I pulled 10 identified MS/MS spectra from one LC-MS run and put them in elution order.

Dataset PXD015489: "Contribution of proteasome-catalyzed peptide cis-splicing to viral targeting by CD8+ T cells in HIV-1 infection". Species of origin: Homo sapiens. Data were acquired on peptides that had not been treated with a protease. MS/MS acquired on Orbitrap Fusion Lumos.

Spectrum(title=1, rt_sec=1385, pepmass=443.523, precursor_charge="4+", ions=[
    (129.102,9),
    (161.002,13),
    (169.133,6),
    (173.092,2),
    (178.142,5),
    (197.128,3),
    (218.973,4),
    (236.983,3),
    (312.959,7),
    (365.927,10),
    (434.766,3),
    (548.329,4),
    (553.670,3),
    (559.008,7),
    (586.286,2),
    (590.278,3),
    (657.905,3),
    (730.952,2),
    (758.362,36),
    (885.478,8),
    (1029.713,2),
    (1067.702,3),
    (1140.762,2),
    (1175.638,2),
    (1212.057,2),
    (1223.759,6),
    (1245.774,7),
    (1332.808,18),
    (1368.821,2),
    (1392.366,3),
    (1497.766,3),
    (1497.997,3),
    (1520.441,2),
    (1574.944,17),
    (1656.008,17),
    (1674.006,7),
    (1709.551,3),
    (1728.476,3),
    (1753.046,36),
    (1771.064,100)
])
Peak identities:
* 1245.77 = y11
* 1332.81 = y12 +S
* 730.95 = y13 2+ +K
* 1574.94 = y14 +N
* 1674.01 = y15 +V
* 197.13 = b2 +PV
* 1223.76 = b12
* 129.10 = y1-H2O
* 657.91 = y12-H2O 2+
* 1656.01 = y15-H2O
* 169.13 = a2
* 1771.06 = prec
Proposed peptide: PVNKSGGKAKKKKWSK, high
Theoretical neutral mass: 1770.0628 Da
Intensity explained: 52%
Bonds covered: 6 of 15
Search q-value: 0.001

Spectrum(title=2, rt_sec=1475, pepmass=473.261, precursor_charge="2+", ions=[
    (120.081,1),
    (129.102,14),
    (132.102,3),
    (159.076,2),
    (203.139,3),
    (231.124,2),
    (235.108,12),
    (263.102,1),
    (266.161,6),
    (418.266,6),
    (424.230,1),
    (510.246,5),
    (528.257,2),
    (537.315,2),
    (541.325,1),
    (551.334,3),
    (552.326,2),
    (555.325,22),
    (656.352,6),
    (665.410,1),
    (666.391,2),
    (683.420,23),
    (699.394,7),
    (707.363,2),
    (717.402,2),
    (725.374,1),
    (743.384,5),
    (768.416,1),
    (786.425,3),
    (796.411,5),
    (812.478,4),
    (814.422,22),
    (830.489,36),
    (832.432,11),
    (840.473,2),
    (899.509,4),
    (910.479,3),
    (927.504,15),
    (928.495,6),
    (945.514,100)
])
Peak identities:
* 132.10 = y1 +L
* 203.14 = y2 +A
* 418.27 = y4 +KS
* 555.33 = y5 +H
* 683.42 = y6 +K
* 830.49 = y7 +F
* 263.10 = b2 +DF
* 528.26 = b4 +KH
* 656.35 = b5 +K
* 743.38 = b6 +S
* 814.42 = b7 +A
* 537.32 = y5-H2O
* 665.41 = y6-H2O
* 666.39 = y6-NH3
* 812.48 = y7-H2O
* 510.25 = b4-H2O
* 725.37 = b6-H2O
* 796.41 = b7-H2O
* 235.11 = a2
* 786.43 = a7
* 945.51 = prec
* 159.08 = int. SA
* 266.16 = int. KH
* 424.23 = int. HKSA
* 541.33 = int. FKHK
* 120.08 = immonium F
Proposed peptide: DFKHKSAL, very high
Theoretical neutral mass: 944.5080 Da
Intensity explained: 79%
Bonds covered: 7 of 7
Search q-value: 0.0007

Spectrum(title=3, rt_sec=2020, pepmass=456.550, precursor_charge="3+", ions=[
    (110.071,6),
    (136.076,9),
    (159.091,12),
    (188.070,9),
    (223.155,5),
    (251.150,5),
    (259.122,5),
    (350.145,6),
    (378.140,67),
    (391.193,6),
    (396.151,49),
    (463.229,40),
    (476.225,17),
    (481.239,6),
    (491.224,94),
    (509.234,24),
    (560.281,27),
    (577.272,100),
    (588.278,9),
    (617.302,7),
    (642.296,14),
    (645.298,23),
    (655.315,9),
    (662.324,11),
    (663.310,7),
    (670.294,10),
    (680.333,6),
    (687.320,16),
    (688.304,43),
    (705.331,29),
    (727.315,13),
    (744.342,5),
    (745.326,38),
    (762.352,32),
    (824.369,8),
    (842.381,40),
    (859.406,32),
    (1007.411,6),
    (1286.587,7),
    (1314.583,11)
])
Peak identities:
* 476.23 = y3 +RDW
* 577.27 = y4 +T
* 705.33 = y5 +Q
* 762.35 = y6 +G
* 859.41 = y7 +P
* 396.15 = b3 +EEH
* 509.23 = b4 +I
* 663.31 = b6 +PG
* 687.32 = y5-H2O
* 688.30 = y5-NH3
* 744.34 = y6-H2O
* 745.33 = y6-NH3
* 842.38 = y7-NH3
* 378.14 = b3-H2O
* 491.22 = b4-H2O
* 588.28 = b5-H2O
* 645.30 = b6-H2O
* 481.24 = a4
* 223.16 = int. HI-CO
* 251.15 = int. HI
* 655.32 = int. PGQTRD
* 110.07 = immonium H
* 159.09 = immonium W
Proposed peptide: EEHIPGQTRDW, very high
Theoretical neutral mass: 1366.6266 Da
Intensity explained: 77%
Bonds covered: 6 of 10
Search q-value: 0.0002

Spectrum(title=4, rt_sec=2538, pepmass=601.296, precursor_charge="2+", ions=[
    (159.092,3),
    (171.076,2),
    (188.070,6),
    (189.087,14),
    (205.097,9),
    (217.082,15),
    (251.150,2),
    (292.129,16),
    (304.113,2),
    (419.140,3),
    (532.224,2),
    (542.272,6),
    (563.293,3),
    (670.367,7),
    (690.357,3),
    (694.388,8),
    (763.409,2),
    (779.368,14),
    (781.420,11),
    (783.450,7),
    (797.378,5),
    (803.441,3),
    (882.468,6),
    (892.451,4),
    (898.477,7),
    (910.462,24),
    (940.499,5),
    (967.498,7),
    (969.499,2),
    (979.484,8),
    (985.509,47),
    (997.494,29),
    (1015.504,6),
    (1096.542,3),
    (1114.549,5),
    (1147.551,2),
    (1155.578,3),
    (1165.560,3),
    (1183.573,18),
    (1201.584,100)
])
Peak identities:
* 205.10 = y1 +W
* 292.13 = y2 +S
* 542.27 = y4 +HL
* 670.37 = y5 +K
* 783.45 = y6 +L
* 898.48 = y7 +D
* 985.51 = y8 +S
* 1114.55 = y9 +E
* 217.08 = b2 +SE
* 304.11 = b3 +S
* 419.14 = b4 +D
* 532.22 = b5 +L
* 797.38 = b7 +KH
* 910.46 = b8 +L
* 997.49 = b9 +S
* 967.50 = y8-H2O
* 1096.54 = y9-H2O
* 779.37 = b7-H2O
* 892.45 = b8-H2O
* 979.48 = b9-H2O
* 189.09 = a2
* 882.47 = a8
* 969.50 = a9
* 1201.58 = prec
* 251.15 = int. HL
* 159.09 = immonium W
Proposed peptide: SESDLKHLSW, very high
Theoretical neutral mass: 1200.5775 Da
Intensity explained: 82%
Bonds covered: 9 of 9
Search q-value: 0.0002

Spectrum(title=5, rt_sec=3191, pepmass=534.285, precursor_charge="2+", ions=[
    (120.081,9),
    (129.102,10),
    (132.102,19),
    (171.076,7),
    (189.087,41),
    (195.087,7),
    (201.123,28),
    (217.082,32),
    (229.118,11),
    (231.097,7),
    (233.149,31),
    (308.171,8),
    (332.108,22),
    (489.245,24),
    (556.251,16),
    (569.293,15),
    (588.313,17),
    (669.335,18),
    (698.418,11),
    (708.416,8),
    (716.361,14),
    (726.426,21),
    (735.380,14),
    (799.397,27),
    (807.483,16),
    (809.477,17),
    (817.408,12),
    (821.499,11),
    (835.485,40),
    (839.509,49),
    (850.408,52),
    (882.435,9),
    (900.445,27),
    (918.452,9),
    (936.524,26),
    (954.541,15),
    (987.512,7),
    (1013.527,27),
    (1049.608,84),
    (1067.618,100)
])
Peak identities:
* 132.10 = y1 +L
* 233.15 = y2 +T
* 809.48 = y7
* 569.29 = b5-H2O
* 716.36 = b6-H2O
* 817.41 = b7-H2O
* 918.45 = b8-H2O
* 231.10 = a2
* 120.08 = immonium F
Proposed peptide: EESKIFTTL, high
Theoretical neutral mass: 1066.5546 Da
Intensity explained: 15%
Bonds covered: 3 of 8
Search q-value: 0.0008
Likely interfering peptide: SEDFVGHLY, charge 2, m/z 533.75; its peaks: b2 217.08, b3 332.11, y4 489.25, y5 588.31, y6 735.38, y7 850.41

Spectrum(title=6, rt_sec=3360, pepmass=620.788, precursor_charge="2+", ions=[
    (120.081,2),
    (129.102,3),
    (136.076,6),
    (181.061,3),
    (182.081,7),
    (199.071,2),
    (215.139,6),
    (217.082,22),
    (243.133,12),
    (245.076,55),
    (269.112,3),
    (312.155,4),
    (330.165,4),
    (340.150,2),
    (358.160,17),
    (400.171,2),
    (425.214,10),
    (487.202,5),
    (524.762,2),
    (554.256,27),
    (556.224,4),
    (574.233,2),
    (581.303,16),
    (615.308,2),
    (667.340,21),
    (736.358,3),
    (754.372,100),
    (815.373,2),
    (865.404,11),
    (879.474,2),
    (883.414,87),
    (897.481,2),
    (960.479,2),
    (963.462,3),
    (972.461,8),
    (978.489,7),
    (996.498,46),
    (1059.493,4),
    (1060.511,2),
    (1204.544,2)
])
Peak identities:
* 182.08 = y1 +Y
* 269.11 = y2 +S
* 425.21 = y3 +R
* 554.26 = y4 +E
* 667.34 = y5 +I
* 754.37 = y6 +S
* 883.41 = y7 +E
* 996.50 = y8 +L
* 245.08 = b2 +DE
* 358.16 = b3 +L
* 487.20 = b4 +E
* 574.23 = b5 +S
* 972.46 = b8 +IER
* 1059.49 = b9 +S
* 736.36 = y6-H2O
* 865.40 = y7-H2O
* 978.49 = y8-H2O
* 340.15 = b3-H2O
* 556.22 = b5-H2O
* 217.08 = a2
* 330.17 = a3
* 215.14 = int. EL-CO
* 243.13 = int. EL
* 136.08 = immonium Y
Proposed peptide: DELESIERSY, very high
Theoretical neutral mass: 1239.5619 Da
Intensity explained: 90%
Bonds covered: 8 of 9
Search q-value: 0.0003

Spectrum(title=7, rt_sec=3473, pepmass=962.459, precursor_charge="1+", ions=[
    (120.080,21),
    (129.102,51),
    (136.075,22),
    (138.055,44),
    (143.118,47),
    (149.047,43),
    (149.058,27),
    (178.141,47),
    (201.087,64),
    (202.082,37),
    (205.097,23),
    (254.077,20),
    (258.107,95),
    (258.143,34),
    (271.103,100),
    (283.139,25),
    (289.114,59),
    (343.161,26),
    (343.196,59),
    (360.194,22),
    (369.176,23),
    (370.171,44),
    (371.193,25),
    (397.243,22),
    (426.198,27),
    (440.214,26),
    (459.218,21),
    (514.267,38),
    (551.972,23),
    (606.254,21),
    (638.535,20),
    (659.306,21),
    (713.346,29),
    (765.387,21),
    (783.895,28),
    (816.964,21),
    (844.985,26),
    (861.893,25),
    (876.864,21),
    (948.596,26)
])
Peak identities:
* 205.10 = y1 +W
* 201.09 = b2 +AE
* 258.11 = b3 +G
* 371.19 = b4 +I
* 659.31 = b7 +SNS
* 440.21 = b5-H2O
* 343.20 = a4
Proposed peptide: AEGISNSVW, very high
Theoretical neutral mass: 961.4505 Da
Intensity explained: 23%
Bonds covered: 5 of 8
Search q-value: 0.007

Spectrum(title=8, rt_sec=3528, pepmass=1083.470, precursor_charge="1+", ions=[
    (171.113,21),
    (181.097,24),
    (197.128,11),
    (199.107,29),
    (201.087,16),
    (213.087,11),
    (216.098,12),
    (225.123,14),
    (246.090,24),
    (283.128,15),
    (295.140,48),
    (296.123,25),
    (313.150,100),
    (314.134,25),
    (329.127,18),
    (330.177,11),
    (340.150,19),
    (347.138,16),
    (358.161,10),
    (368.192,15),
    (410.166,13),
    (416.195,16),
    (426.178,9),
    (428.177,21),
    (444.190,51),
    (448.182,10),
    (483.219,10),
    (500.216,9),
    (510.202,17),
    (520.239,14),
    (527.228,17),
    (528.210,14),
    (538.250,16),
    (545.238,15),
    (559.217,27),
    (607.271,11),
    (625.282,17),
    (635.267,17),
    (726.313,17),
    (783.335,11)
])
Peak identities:
* 283.13 = y2 +TY
* 528.21 = y4 +NM
* 726.31 = y6 +PT
* 358.16 = b3 +ELD
* 510.20 = y4-H2O
* 538.25 = b5-H2O
* 783.34 = b7-H2O
Proposed peptide: ELDPTNMTY, high
Theoretical neutral mass: 1082.4590 Da
Intensity explained: 13%
Bonds covered: 3 of 8
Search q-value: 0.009

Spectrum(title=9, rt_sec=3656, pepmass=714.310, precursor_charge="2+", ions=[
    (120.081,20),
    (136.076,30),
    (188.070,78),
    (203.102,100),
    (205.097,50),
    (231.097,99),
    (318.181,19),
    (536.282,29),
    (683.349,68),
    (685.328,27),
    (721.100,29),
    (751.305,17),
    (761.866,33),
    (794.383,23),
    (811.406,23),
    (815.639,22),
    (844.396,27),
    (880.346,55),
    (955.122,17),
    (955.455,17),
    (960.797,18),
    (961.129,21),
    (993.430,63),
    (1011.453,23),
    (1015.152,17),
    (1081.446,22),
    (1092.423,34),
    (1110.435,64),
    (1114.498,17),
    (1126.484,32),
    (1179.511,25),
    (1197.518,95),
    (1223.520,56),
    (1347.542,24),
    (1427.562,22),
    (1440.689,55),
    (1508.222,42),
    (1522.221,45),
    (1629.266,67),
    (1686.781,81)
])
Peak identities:
* 205.10 = y1 +W
* 318.18 = y2 +L
* 685.33 = y5 +HTE
* 1011.45 = y7 +YY
* 1126.48 = y8 +D
* 1197.52 = y9 +A
* 231.10 = b2 +TE
* 880.35 = b7
* 1110.44 = b9 +TE
* 1223.52 = b10 +L
* 1179.51 = y9-H2O
* 1092.42 = b9-H2O
* 203.10 = a2
* 136.08 = immonium Y
Proposed peptide: TEADYYHTELW, very high
Theoretical neutral mass: 1426.6041 Da
Intensity explained: 44%
Bonds covered: 7 of 10
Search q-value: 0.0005

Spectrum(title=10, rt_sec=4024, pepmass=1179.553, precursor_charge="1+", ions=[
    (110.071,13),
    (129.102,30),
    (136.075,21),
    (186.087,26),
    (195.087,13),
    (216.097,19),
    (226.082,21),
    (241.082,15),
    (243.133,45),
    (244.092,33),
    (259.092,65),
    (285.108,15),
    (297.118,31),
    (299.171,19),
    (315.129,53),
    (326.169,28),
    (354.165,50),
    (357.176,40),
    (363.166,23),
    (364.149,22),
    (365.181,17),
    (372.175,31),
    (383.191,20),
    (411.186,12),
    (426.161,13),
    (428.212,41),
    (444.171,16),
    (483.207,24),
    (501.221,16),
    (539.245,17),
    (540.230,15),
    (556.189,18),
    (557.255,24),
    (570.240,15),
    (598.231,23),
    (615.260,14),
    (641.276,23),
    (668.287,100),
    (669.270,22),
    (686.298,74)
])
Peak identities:
* 259.09 = b2 +EE
* 372.18 = b3 +I
* 501.22 = b4 +E
* 615.26 = b5 +N
* 686.30 = b6 +A
* 363.17 = y3-H2O
* 598.23 = b5-NH3
* 668.29 = b6-H2O
* 669.27 = b6-NH3
* 297.12 = int. ENA-H2O
* 299.17 = int. NAI
* 315.13 = int. ENA
* 357.18 = int. IEN
* 428.21 = int. IENA
Proposed peptide: EEIENAINTF, very high
Theoretical neutral mass: 1178.5455 Da
Intensity explained: 49%
Bonds covered: 5 of 9
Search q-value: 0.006